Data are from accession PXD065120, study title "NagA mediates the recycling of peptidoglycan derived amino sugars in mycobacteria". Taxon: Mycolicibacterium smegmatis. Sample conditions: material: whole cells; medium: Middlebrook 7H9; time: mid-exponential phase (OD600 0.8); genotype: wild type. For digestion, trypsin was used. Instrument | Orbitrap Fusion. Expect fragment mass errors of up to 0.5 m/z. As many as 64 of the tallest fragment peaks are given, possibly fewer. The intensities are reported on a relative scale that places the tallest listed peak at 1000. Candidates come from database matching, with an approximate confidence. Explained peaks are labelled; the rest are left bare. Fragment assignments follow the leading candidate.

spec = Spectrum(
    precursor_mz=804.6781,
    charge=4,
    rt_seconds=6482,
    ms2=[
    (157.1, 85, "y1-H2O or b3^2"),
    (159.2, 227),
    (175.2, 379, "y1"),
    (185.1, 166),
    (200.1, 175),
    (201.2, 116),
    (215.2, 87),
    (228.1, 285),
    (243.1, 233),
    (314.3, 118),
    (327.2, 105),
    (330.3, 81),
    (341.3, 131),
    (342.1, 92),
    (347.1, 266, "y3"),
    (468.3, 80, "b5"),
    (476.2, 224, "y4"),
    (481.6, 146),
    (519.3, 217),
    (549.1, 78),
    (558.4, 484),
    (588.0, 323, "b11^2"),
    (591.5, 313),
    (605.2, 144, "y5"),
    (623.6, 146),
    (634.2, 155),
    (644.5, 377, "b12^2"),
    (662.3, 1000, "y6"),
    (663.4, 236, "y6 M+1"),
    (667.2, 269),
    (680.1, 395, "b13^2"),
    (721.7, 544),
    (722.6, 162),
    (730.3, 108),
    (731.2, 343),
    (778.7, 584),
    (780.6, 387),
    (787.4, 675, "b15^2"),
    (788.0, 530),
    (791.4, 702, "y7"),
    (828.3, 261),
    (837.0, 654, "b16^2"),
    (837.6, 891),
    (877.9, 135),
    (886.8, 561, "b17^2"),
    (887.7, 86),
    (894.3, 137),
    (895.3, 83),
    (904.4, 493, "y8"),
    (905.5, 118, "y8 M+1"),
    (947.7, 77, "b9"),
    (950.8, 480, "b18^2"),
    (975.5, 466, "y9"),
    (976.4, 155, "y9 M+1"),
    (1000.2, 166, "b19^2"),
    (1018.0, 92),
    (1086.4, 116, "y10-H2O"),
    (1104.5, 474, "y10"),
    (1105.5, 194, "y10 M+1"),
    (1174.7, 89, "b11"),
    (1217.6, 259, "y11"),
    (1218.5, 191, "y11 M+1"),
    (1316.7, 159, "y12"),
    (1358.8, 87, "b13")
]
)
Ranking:
* IPTGVQITHLNLATNVVQVIEALEGEEGDR (prob. 99%)
Theoretical neutral mass: 3214.6834 Da
Precursor error: -0.0 ppm
Share of listed intensity explained: 55%
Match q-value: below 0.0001
Protein: Long-chain-fatty-acid--AMP ligase FadD32 (fadD32, A0R618)
Location: 193-222
Protein's organism: Mycolicibacterium smegmatis
Precursor neutral mass: 3214.683 Da
Order taken from the database: I1-V5, Q6-H9, L10-N11, T14-N15, G28-D29